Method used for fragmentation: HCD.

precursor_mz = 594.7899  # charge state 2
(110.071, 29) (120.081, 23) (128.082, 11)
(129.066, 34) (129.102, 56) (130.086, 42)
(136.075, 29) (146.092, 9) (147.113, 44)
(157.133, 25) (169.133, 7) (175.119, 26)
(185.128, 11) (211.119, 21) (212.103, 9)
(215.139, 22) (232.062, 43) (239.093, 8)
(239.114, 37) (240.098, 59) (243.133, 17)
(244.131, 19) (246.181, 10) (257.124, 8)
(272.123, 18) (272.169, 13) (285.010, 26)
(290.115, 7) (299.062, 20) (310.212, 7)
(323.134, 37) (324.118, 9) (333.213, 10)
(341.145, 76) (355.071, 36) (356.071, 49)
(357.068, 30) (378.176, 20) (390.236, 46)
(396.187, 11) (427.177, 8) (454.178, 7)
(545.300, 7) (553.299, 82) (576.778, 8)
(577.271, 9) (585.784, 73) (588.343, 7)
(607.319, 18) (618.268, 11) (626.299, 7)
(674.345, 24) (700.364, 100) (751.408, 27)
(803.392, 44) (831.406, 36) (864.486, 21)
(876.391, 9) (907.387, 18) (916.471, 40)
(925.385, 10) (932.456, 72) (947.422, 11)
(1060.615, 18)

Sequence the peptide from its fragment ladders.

A neutral mass of 1187.565 Da follows from the precursor at m/z 594.7899 with charge 2+.

y-ion series, C-terminus onward, starting at 19.018 (water plus a proton):
y1 147.113: +128.095 = K
y2 246.181: +99.068 = V
y3 333.213: +87.032 = S
y4 390.236: +57.023 = G
y5 553.299: +163.063 = Y
y6 700.364: +147.065 = F
y7 831.406: +131.042 = M
y8 932.456: +101.050 = T
Difference between MH+ and the last y ion: 256.12 = possibly Q + Q

That gives [256.12]TMFYGSVK; these steps do not settle the rest.

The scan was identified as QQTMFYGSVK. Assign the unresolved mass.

QQ weighs 256.117, for the gap of 256.12.
The peptide's calculated mass is 1187.564 Da.

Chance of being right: 0.99
Peak labels: 700.364 = y6; 553.299 = y5; 341.145 = b3-NH3; 585.784 = parent-H2O 2+; 932.456 = y8; 240.098 = b2-NH3; 129.102 = y1-H2O; 390.236 = y4; 147.113 = y1; 130.086 = y1-NH3; 239.114 = b2-H2O; 831.406 = y7; 136.075 = Y immonium; 120.081 = F immonium; 244.131 = internal GSV; 618.268 = b5-H2O; 246.181 = y2; 925.385 = b8-H2O; 333.213 = y3; 257.124 = b2